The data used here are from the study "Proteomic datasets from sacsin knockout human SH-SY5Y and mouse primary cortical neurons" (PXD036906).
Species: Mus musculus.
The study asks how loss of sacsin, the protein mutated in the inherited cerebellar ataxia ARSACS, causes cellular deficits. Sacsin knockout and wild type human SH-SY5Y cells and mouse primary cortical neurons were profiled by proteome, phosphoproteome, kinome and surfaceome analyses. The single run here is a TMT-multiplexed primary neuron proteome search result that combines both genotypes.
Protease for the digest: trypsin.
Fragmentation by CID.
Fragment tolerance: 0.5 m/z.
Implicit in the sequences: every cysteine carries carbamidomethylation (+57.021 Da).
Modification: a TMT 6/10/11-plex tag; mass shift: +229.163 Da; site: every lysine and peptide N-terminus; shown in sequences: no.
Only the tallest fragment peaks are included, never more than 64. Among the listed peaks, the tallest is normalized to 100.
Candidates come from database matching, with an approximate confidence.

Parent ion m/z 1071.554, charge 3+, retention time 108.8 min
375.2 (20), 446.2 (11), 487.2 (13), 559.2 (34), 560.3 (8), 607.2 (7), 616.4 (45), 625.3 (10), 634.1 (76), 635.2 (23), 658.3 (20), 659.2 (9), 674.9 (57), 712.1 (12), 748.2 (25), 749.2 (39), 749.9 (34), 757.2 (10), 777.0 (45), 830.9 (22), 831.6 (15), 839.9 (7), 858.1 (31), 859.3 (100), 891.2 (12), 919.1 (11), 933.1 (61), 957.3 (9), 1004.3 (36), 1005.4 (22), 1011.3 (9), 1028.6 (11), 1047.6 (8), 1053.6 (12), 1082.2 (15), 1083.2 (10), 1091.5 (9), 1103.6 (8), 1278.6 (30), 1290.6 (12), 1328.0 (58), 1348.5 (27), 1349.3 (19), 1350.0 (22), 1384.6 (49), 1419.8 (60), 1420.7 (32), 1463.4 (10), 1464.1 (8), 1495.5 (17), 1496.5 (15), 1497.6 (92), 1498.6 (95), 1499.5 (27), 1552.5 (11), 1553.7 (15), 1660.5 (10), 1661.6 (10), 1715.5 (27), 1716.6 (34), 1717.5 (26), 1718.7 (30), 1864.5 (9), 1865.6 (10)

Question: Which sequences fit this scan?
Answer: {"SVAFPCISTGVFGYPNEEAAEVVLASLR": 0.99}

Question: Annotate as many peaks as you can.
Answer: 375.2 (y3), 446.2 (b6^2+ or y4), 487.2 (b3), 559.2 (y5), 560.3 (y5 M+1), 625.3 (b10^2+), 634.1 (b4), 635.2 (b4 M+1), 658.3 (y6), 659.2 (y6 M+1), 748.2 (b12^2+), 749.2 (y14^2+), 757.2 (y7), 830.9 (y15^2+), 858.1 (b14^2+), 859.3 (y16^2+), 891.2 (b6), 933.1 (y17^2+), 957.3 (y9), 1004.3 (b7), 1005.4 (b7 M+1), 1011.3 (y19^2+), 1028.6 (b17^2+), 1091.5 (b8), 1328.0 (b23^2+), 1348.5 (b11), 1384.6 (b24^2+), 1419.8 (b25^2+), 1463.4 (b26^2+), 1495.5 (b12), 1496.5 (b12 M+1), 1497.6 (y14), 1498.6 (y14 M+1), 1552.5 (b13), 1660.5 (y15), 1661.6 (y15 M+1), 1715.5 (b14), 1716.6 (b14 M+1)

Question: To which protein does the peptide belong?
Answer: ADP-ribose glycohydrolase MACROD1 (Macrod1, Q922B1), residues 259 to 286.